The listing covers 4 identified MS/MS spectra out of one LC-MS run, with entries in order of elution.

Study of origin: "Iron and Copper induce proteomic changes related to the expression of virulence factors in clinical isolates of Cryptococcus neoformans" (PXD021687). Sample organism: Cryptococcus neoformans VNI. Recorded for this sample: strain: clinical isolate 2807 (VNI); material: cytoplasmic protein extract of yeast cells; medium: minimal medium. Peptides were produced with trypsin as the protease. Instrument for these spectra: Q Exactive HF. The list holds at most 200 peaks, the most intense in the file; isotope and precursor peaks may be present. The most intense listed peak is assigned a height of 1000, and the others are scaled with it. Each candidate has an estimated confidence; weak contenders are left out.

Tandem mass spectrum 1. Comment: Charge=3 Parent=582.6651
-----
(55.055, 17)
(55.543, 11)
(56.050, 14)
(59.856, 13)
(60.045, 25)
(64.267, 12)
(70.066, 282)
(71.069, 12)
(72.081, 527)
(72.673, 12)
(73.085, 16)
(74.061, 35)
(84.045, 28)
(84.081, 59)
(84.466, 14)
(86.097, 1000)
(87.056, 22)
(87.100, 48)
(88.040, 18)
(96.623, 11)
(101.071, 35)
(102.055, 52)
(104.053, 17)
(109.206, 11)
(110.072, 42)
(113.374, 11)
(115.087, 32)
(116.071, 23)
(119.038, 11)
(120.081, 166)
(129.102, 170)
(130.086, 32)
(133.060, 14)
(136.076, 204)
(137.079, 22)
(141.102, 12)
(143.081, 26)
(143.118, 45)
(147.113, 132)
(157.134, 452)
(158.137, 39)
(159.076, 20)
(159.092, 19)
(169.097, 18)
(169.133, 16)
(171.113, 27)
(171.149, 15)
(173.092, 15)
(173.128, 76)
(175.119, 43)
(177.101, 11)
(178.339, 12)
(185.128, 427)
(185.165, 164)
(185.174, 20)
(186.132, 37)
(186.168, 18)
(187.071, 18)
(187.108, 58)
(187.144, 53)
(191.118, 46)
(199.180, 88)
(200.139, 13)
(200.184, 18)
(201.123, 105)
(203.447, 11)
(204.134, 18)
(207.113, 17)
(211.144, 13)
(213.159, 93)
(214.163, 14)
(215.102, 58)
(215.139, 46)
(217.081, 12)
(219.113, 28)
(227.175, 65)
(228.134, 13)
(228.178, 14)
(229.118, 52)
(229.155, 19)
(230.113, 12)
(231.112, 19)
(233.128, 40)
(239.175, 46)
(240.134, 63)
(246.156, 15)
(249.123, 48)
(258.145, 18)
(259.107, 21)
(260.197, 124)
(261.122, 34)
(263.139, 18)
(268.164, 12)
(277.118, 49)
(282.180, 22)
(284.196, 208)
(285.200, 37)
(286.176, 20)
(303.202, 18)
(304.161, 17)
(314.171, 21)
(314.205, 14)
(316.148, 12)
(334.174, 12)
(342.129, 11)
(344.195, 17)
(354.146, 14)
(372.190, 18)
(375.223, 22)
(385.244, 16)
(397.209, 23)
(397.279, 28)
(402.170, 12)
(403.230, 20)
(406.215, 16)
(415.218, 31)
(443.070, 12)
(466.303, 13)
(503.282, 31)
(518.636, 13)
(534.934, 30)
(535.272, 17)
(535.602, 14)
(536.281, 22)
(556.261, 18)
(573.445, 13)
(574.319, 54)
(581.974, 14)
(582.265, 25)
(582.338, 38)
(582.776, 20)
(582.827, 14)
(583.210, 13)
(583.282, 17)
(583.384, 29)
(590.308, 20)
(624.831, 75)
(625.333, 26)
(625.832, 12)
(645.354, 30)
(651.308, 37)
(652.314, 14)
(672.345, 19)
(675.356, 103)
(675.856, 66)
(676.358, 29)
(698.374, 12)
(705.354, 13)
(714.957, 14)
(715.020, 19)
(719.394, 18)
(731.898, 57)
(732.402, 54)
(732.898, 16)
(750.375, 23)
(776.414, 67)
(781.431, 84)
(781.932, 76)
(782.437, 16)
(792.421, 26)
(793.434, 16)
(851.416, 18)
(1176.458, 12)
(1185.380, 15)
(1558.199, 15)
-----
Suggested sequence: AIVITGGDKVFAAGADIK
Conf.: 0.99
Monoisotopic mass: 1744.9723 Da
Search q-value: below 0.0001
Neutral mass: 1744.973 Da
Order taken from the database: A1-I2, G6-V10, G14-A15
Assignments:
y1 147.11
y1++ 74.06
y2 260.20
y3 375.22
y5 503.28
y6 574.32
y7 645.35
y8 792.42
y13++ 624.83
y14++ 675.36
y15++ 731.90
y16++ 781.43
b2 185.13
b3 284.20
b4 397.28
y1-H2O 129.10
y1-NH3 130.09
a2 157.13
AA-CO internal 115.09
AA internal 143.08
TG internal 159.08
IV-CO internal 185.17
AD internal 187.07
IT-CO internal 187.14
FA-CO internal 191.12
DI-CO internal 201.12
IV internal 213.16
IT internal 215.14
FA internal 219.11
DI internal 229.12
VIT internal 314.21
imm. V 72.08
imm. K-NH3 84.08
imm. L/I 86.10
imm. D 88.04
imm. F 120.08
imm. V iso1 73.09
imm. L/I iso1 87.10
a2 iso1 158.14
b2 iso1 186.13
IV-CO internal iso1 186.17
IV internal iso1 214.16
b3 iso1 285.20
y13++ iso1 625.33
y13++ iso2 625.83
y14++ iso1 675.86
y14++ iso2 676.36
y15++ iso1 732.40
y15++ iso2 732.90
y16++ iso1 781.93
y16++ iso2 782.44

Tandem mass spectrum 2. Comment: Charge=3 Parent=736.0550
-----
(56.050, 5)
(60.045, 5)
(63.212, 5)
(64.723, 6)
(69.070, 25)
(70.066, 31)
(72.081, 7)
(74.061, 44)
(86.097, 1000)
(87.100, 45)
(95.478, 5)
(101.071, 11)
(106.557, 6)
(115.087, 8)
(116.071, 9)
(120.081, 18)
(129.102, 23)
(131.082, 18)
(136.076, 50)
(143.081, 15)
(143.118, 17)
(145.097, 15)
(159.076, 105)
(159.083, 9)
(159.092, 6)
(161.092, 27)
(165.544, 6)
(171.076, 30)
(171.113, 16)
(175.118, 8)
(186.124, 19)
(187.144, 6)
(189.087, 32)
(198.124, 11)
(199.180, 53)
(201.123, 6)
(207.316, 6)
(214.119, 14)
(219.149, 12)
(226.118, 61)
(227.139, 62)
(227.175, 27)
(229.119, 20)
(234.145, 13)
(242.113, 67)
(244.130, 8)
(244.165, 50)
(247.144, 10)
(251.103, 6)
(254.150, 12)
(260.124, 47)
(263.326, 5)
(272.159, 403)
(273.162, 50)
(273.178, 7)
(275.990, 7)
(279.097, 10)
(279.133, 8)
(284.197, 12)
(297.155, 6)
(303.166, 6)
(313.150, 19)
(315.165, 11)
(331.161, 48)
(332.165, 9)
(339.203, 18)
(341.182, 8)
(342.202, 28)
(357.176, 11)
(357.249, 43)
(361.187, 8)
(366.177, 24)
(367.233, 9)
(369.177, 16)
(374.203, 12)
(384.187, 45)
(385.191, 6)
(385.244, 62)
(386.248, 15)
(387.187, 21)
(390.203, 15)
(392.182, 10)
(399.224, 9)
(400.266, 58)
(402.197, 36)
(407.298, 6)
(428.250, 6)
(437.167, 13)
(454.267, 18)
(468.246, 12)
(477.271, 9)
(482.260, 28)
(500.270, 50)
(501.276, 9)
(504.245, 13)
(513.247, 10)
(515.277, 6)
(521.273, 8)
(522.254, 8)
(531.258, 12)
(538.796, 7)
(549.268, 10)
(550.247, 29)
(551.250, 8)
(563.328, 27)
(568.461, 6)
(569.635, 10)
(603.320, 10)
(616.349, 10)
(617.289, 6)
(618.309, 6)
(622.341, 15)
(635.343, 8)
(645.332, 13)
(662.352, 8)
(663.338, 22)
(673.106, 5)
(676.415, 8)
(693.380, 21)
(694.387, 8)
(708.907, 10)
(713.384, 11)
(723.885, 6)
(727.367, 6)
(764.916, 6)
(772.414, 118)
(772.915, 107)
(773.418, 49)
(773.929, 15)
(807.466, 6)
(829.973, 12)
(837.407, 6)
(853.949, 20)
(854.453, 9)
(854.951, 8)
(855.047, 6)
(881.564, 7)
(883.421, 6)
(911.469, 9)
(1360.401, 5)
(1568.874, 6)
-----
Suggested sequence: TGIIDYPQLETNANLYKPR
Conf.: 0.90
Monoisotopic mass: 2205.1430 Da
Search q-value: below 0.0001
Neutral mass: 2205.143 Da
Order taken from the database: T1-G2, Q8-L9, T11-N14, K17-P18
Assignments:
y1 175.12
y3 400.27
y4 563.33
y5 676.42
y9++ 538.80
y10++ 603.32
y12++ 723.89
y13++ 772.41
y14++ 853.95
y15++ 911.47
b2 159.08
b3 272.16
b4 385.24
b5 500.27
b6 663.34
b3-H2O 254.15
b4-H2O 367.23
b5-H2O 482.26
b6-H2O 645.33
a1 74.06
a2 131.08
a3 244.17
a4 357.25
a6 635.34
GI-CO internal 143.12
GI internal 171.11
PQ-CO internal 198.12
II-CO internal 199.18
ID-CO internal 201.12
PQ internal 226.12
II internal 227.18
ID internal 229.12
DY-CO internal 251.10
DY internal 279.10
GII internal 284.20
PQL internal 339.20
IID internal 342.20
IDY internal 392.18
GIID internal 399.22
PQLE internal 468.25
imm. P 70.07
imm. L/I 86.10
imm. Q 101.07
imm. Y 136.08
imm. L/I iso1 87.10
b3 iso1 273.16
b4 iso1 386.25
b5 iso1 501.28
y13++ iso1 772.92
y13++ iso2 773.42
y14++ iso1 854.45
y14++ iso2 854.95
Probably co-isolated: STAAAFLEGKPNITLASSTISK, 3+, precursor 736.40. Ions: b2 189.09, y2 234.15, b3 260.12, b4 331.16, b5 402.20, b6 549.27, y6 622.34, b7 662.35, y7 693.38

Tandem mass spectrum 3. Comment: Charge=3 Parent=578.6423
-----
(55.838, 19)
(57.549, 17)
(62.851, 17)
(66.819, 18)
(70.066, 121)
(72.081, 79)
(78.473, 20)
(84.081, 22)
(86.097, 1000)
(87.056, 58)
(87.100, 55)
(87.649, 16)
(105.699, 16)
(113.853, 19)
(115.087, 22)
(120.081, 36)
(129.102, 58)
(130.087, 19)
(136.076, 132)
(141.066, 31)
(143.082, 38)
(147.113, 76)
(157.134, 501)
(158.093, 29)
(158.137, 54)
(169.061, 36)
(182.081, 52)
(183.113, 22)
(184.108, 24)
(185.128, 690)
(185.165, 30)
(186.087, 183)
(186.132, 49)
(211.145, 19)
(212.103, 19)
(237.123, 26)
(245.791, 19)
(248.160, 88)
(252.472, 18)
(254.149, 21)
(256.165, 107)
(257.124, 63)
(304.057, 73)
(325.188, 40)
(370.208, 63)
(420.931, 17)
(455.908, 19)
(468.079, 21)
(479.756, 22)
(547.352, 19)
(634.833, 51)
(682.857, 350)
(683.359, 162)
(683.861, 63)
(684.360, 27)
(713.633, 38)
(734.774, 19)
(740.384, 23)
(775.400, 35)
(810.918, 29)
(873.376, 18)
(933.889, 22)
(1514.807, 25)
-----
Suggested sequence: LAANPPEEFKEFLTK
Conf.: 0.90
Monoisotopic mass: 1732.9036 Da
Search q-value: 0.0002
Neutral mass: 1732.905 Da
Order taken from the database: P5-L13
Assignments:
y1 147.11
y2 248.16
y11++ 682.86
y13++ 775.40
y14++ 810.92
b2 185.13
b3 256.17
b4 370.21
y1-H2O 129.10
y1-NH3 130.09
a2 157.13
AA-CO internal 115.09
AA internal 143.08
AN-CO internal 158.09
NP-CO internal 184.11
AN internal 186.09
NP internal 212.10
AAN internal 257.12
imm. P 70.07
imm. K-NH3 84.08
imm. L/I 86.10
imm. N 87.06
imm. F 120.08
imm. L/I iso1 87.10
a2 iso1 158.14
b2 iso1 186.13
y11++ iso1 683.36
y11++ iso2 683.86
y11++ iso3 684.36

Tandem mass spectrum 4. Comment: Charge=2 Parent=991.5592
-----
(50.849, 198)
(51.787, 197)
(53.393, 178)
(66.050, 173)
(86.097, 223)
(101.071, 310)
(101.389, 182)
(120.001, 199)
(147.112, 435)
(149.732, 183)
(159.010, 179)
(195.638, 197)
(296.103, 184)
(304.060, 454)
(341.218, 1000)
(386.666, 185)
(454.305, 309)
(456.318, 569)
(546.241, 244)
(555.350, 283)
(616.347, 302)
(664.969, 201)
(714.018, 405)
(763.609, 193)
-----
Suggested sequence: LVQLTSAGANLALNC(cam)PVLK
Conf.: 0.90
Monoisotopic mass: 1981.1030 Da
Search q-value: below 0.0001
Neutral mass: 1981.104 Da
Order taken from the database: L1-Q3, S6-N14, P16-L18
Assignments:
y1 147.11
y4 456.32
y5 616.35
b3 341.22
b4 454.31
b5 555.35
imm. L/I 86.10
imm. Q 101.07